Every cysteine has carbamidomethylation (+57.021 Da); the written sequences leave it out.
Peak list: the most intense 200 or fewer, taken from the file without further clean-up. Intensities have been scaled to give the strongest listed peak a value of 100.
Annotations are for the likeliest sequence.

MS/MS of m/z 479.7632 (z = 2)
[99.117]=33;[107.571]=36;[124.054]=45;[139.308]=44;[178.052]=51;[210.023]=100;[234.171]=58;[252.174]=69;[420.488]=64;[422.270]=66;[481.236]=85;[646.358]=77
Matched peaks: 422.27 = y3 +KFK
Possible sequences:
* KNYMKFK - 60%

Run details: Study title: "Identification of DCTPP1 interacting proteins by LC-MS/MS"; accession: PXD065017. Taxonomy: Homo sapiens. Experimental condition: strain: HTR-8/SVneo; material: cell lysate; treatment: anti-HA immunoprecipitation; extract: anti-HA immunoprecipitate, in-gel tryptic digest. The proteins had been digested by trypsin. Data acquired on Orbitrap Eclipse. Multiply charged fragments may be listed at their singly charged m/z, since the data were charge-deconvoluted.